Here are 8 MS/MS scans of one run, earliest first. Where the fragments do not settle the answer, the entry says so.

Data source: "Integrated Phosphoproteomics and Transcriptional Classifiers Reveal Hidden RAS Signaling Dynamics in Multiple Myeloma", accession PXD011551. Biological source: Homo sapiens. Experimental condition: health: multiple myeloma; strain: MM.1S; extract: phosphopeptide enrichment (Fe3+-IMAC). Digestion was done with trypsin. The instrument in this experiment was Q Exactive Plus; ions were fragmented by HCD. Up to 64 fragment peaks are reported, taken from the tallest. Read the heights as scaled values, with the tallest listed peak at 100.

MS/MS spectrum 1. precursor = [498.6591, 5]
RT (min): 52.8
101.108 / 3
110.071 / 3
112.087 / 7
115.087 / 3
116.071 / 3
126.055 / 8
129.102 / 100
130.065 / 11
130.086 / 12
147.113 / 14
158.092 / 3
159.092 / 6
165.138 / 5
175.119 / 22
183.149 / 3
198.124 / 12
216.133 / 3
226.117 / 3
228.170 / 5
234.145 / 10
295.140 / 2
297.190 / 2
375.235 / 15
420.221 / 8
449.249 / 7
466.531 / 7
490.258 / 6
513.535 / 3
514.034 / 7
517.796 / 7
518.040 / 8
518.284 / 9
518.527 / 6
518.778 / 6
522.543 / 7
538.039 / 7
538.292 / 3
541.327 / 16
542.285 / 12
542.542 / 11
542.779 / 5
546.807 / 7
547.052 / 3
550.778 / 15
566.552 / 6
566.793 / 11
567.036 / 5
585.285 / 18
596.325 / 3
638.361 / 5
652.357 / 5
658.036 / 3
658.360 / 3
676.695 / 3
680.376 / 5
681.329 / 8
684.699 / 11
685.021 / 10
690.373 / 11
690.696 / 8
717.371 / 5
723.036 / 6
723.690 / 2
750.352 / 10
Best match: unknown

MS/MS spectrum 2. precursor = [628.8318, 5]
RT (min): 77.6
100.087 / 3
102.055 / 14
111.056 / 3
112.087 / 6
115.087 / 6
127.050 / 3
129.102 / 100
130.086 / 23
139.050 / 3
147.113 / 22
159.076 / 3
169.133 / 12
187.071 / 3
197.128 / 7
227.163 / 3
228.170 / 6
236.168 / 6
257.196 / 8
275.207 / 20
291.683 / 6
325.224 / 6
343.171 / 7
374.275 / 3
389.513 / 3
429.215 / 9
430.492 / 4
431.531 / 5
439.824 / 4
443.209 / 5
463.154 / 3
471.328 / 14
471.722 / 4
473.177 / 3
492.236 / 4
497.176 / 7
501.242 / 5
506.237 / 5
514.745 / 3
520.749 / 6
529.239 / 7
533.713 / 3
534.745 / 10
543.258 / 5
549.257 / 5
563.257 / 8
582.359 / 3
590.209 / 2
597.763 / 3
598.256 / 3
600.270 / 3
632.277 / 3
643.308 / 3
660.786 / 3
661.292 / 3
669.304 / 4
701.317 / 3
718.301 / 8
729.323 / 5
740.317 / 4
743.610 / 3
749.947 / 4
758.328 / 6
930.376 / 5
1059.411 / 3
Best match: none found

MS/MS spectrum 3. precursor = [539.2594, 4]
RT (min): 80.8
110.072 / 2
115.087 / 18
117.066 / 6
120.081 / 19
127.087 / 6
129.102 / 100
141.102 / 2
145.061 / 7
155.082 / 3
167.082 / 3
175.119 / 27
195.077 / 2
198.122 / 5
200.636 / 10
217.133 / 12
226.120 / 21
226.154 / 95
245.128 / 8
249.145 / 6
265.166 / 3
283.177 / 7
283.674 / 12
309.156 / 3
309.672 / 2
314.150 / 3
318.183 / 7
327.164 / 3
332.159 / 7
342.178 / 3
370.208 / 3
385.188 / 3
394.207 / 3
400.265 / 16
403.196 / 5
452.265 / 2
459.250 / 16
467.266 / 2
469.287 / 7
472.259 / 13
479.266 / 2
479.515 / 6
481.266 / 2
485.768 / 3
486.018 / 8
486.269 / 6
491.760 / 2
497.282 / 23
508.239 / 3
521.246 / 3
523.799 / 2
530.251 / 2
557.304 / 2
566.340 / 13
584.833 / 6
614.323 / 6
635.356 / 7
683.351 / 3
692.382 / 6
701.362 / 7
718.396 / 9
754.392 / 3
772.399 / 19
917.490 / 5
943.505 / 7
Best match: SGPKPFSAPKPQTS[Phospho]PS[Phospho]PKR (confidence 90%); SGPKPFSAPKPQT[Phospho]SPS[Phospho]PKR (confidence 10%)
The doubt is over which residue is modified.
Matched peaks, taking the likeliest candidate:
110.072 / 2 <?>
115.087 / 18 <?>
117.066 / 6 <a2+>
120.081 / 19 <immonium F>
127.087 / 6 <?>
129.102 / 100 <?>
141.102 / 2 <?>
145.061 / 7 <b2+>
155.082 / 3 <?>
167.082 / 3 <?>
175.119 / 27 <y1+>
195.077 / 2 <?>
198.122 / 5 <?>
200.636 / 10 <y3++>
217.133 / 12 <?>
226.120 / 21 <?>
226.154 / 95 <?>
245.128 / 8 <?>
249.145 / 6 <?>
265.166 / 3 <?>
283.177 / 7 <int. GPK>
283.674 / 12 <y5-H3PO4++>
309.156 / 3 <int. PQT-H2O>
309.672 / 2 <?>
314.150 / 3 <int. PFS-H2O>
318.183 / 7 <?>
327.164 / 3 <int. PQT>
332.159 / 7 <int. PFS>
342.178 / 3 <b7-H2O++>
370.208 / 3 <b4+>
385.188 / 3 <?>
394.207 / 3 <?>
400.265 / 16 <y3+>
403.196 / 5 <int. PFSA>
452.265 / 2 <?>
459.250 / 16 <?>
467.266 / 2 <b5+>
469.287 / 7 <y4-H3PO4+>
472.259 / 13 <?>
479.266 / 2 <?>
479.515 / 6 <?>
481.266 / 2 <?>
485.768 / 3 <?>
486.018 / 8 <?>
486.269 / 6 <?>
491.760 / 2 <?>
497.282 / 23 <?>
508.239 / 3 <?>
521.246 / 3 <?>
523.799 / 2 <?>
530.251 / 2 <y9-H3PO4++>
557.304 / 2 <?>
566.340 / 13 <y5-H3PO4+>
584.833 / 6 <?>
614.323 / 6 <b6+>
635.356 / 7 <?>
683.351 / 3 <b7-H2O+>
692.382 / 6 <?>
701.362 / 7 <b7+>
718.396 / 9 <?>
754.392 / 3 <b8-H2O+>
772.399 / 19 <b8+>
917.490 / 5 <?>
943.505 / 7 <?>

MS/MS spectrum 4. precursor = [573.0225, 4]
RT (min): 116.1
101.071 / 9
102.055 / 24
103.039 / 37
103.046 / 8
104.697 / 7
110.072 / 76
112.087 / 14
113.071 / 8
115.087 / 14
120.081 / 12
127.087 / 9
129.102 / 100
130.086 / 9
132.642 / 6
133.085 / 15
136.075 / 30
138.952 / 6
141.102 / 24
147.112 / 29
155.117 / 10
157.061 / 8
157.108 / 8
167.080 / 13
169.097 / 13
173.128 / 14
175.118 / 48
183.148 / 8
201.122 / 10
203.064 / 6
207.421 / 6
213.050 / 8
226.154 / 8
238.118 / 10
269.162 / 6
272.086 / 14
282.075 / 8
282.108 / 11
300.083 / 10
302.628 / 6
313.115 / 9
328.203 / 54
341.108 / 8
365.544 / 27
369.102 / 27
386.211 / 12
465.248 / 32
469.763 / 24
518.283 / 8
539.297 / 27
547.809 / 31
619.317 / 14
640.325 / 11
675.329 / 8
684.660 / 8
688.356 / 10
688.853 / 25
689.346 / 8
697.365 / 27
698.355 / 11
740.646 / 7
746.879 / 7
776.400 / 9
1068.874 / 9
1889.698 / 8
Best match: APSDSS[Phospho]LGTPSDGRPELRGPGR (confidence 35%); APSDS[Phospho]SLGTPSDGRPELRGPGR (confidence 25%); APS[Phospho]DSSLGTPSDGRPELRGPGR (confidence 25%)
The doubt is over which residue is modified.
Matched peaks, taking the likeliest candidate:
101.071 / 9 <?>
102.055 / 24 <immonium E>
103.039 / 37 <?>
103.046 / 8 <?>
104.697 / 7 <?>
110.072 / 76 <?>
112.087 / 14 <immonium R-NH3>
113.071 / 8 <?>
115.087 / 14 <?>
120.081 / 12 <?>
127.087 / 9 <?>
129.102 / 100 <?>
130.086 / 9 <?>
132.642 / 6 <?>
133.085 / 15 <?>
136.075 / 30 <?>
138.952 / 6 <?>
141.102 / 24 <a2+>
147.112 / 29 <?>
155.117 / 10 <?>
157.061 / 8 <?>
157.108 / 8 <y1-H2O+>
167.080 / 13 <?>
169.097 / 13 <b2+>
173.128 / 14 <?>
175.118 / 48 <y1+>
183.148 / 8 <?>
201.122 / 10 <?>
203.064 / 6 <?>
207.421 / 6 <?>
213.050 / 8 <?>
226.154 / 8 <?>
238.118 / 10 <b3-H2O+>
269.162 / 6 <?>
272.086 / 14 <?>
282.075 / 8 <?>
282.108 / 11 <?>
300.083 / 10 <?>
302.628 / 6 <?>
313.115 / 9 <?>
328.203 / 54 <y6++>
341.108 / 8 <?>
365.544 / 27 <y10+++>
369.102 / 27 <?>
386.211 / 12 <y4+>
465.248 / 32 <y13+++>
469.763 / 24 <?>
518.283 / 8 <?>
539.297 / 27 <y10-NH3++>
547.809 / 31 <y10++>
619.317 / 14 <?>
640.325 / 11 <y12-NH3++>
675.329 / 8 <?>
684.660 / 8 <?>
688.356 / 10 <y13-H2O++>
688.853 / 25 <y13-NH3++>
689.346 / 8 <?>
697.365 / 27 <y13++>
698.355 / 11 <?>
740.646 / 7 <?>
746.879 / 7 <?>
776.400 / 9 <y15++>
1068.874 / 9 <?>
1889.698 / 8 <?>

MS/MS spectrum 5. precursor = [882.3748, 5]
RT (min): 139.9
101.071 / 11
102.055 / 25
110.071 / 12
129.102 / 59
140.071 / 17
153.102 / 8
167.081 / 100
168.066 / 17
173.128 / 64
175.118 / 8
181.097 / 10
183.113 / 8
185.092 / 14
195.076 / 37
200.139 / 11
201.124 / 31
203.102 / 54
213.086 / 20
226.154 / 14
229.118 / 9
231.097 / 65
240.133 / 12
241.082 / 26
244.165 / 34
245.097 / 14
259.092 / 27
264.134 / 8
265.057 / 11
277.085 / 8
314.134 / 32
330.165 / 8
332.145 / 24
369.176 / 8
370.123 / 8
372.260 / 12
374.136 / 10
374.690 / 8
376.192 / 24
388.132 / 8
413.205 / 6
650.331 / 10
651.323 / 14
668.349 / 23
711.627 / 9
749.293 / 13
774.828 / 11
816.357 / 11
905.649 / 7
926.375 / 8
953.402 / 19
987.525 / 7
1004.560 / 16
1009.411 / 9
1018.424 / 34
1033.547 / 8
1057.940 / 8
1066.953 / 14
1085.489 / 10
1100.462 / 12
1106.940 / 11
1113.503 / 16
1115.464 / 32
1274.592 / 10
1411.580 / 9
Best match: no confident match

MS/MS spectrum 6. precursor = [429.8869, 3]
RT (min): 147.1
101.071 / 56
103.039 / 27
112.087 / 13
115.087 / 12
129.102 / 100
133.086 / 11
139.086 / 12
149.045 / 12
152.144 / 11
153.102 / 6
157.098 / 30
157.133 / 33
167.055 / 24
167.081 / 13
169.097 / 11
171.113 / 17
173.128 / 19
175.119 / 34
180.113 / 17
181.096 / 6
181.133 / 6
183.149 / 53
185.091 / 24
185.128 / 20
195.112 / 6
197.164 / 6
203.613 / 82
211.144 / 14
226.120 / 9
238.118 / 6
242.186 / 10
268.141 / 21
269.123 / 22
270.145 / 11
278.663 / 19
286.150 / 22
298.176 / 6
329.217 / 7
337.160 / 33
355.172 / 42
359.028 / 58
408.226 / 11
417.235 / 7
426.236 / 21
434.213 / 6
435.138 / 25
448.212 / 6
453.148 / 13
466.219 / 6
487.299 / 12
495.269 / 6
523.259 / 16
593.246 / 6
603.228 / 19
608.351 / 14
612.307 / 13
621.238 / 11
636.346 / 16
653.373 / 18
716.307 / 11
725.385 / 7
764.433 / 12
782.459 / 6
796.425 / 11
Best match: unassigned

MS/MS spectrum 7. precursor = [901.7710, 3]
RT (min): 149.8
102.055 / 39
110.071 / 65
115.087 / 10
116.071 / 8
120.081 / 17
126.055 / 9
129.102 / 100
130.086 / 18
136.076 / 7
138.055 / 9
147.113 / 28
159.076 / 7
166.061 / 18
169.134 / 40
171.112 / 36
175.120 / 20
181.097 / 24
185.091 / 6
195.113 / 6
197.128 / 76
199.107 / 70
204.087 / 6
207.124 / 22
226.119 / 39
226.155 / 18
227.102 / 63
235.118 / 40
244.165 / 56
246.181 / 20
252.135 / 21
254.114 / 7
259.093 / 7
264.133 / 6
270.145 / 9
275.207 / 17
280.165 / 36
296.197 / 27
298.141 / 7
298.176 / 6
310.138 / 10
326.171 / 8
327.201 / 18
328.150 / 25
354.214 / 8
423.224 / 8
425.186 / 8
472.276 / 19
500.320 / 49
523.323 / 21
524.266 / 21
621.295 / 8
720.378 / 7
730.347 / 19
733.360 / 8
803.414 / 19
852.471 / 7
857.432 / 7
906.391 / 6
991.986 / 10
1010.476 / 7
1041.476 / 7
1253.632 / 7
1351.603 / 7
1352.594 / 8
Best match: TPEPVVPTAPEPHPTTSTDQPVT[Phospho]PK (confidence 90%)
Matched peaks:
102.055 / 39 <immonium E>
110.071 / 65 <immonium H>
115.087 / 10 <?>
116.071 / 8 <?>
120.081 / 17 <?>
126.055 / 9 <?>
129.102 / 100 <y1-H2O+>
130.086 / 18 <y1-NH3+>
136.076 / 7 <?>
138.055 / 9 <?>
147.113 / 28 <y1+>
159.076 / 7 <?>
166.061 / 18 <?>
169.134 / 40 <?>
171.112 / 36 <a2+>
175.120 / 20 <?>
181.097 / 24 <b2-H2O+>
185.091 / 6 <?>
195.113 / 6 <?>
197.128 / 76 <?>
199.107 / 70 <b2+>
204.087 / 6 <y3-H2O++>
207.124 / 22 <?>
226.119 / 39 <?>
226.155 / 18 <y2-H2O+>
227.102 / 63 <?>
235.118 / 40 <?>
244.165 / 56 <y2+>
246.181 / 20 <?>
252.135 / 21 <int. PTA-H2O>
254.114 / 7 <y4-NH3++>
259.093 / 7 <?>
264.133 / 6 <?>
270.145 / 9 <int. PTA>
275.207 / 17 <?>
280.165 / 36 <int. VPT-H2O>
296.197 / 27 <int. PVV>
298.141 / 7 <int. APE>
298.176 / 6 <int. VPT>
310.138 / 10 <b3-H2O+>
326.171 / 8 <int. EPV>
327.201 / 18 <y3-H3PO4+>
328.150 / 25 <b3+>
354.214 / 8 <?>
423.224 / 8 <int. PEPV>
425.186 / 8 <y3+>
472.276 / 19 <?>
500.320 / 49 <?>
523.323 / 21 <y5-H3PO4+>
524.266 / 21 <b5+>
621.295 / 8 <y5+>
720.378 / 7 <?>
730.347 / 19 <?>
733.360 / 8 <?>
803.414 / 19 <b8-H2O+>
852.471 / 7 <?>
857.432 / 7 <y16-H3PO4++>
906.391 / 6 <?>
991.986 / 10 <y19-H3PO4++>
1010.476 / 7 <?>
1041.476 / 7 <?>
1253.632 / 7 <y12-H3PO4+>
1351.603 / 7 <y12+>
1352.594 / 8 <?>

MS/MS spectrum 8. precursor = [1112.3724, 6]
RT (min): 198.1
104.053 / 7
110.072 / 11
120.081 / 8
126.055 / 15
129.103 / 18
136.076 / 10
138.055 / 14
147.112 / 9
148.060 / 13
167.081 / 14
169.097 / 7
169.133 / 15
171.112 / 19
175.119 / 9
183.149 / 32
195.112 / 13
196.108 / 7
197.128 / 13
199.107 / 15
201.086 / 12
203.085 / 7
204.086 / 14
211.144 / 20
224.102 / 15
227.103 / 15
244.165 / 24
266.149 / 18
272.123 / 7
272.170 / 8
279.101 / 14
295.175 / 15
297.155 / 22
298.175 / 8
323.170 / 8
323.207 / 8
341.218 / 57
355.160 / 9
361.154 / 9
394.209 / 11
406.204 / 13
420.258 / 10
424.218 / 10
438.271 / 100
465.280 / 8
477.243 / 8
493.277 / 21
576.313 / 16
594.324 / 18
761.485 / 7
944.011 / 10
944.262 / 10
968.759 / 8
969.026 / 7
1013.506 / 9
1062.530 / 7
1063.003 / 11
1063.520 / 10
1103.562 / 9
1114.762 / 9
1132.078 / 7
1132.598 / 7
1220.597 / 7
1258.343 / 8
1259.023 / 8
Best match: no confident match